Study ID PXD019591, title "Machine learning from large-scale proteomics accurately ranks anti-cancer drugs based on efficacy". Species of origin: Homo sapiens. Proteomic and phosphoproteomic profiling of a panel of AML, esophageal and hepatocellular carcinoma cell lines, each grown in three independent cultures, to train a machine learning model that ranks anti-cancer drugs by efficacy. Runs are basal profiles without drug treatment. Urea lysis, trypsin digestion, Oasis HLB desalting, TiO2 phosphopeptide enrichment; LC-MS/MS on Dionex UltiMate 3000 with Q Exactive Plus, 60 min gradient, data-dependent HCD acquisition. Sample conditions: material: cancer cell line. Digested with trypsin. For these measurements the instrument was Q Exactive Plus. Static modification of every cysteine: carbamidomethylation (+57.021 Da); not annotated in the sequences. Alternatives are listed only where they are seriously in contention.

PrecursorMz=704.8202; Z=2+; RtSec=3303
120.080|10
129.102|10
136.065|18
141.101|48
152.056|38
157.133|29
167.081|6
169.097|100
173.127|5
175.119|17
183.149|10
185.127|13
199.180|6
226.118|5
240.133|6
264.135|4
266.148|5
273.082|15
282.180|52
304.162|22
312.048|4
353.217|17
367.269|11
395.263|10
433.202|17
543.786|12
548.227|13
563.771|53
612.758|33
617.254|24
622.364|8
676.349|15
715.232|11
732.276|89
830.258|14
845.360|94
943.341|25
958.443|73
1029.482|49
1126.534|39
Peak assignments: 175.119 [y1]; 304.162 [y2]; 433.202 [y3]; 548.227 [y4]; 715.232 [y5]; 830.258 [y6]; 943.341 [y7]; 612.758 [y10 2+]; 185.127 [b2]; 282.180 [b3]; 353.217 [b4]; 617.254 [y5-H3PO4]; 732.276 [y6-H3PO4]; 845.360 [y7-H3PO4]; 1029.482 [y9-H3PO4]; 1126.534 [y10-H3PO4]; 563.771 [y10-H3PO4 2+]; 958.443 [b9-H2O]; 157.133 [a2]; 141.101 [int PA-CO]; 169.097 [int PA]; 395.263 [int LPAL]
Best candidate: ALPALLDS[Phospho]DEER
Conf.: 0.99
Calculated mass: 1407.6283 Da
Precursor mass error: -1.7 ppm
Matched intensity: 82%
Backbone bonds with an ion: 10 of 11
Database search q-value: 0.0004
Species: Homo sapiens
Measured neutral mass: 1407.626 Da
Order taken from the database: A1-L2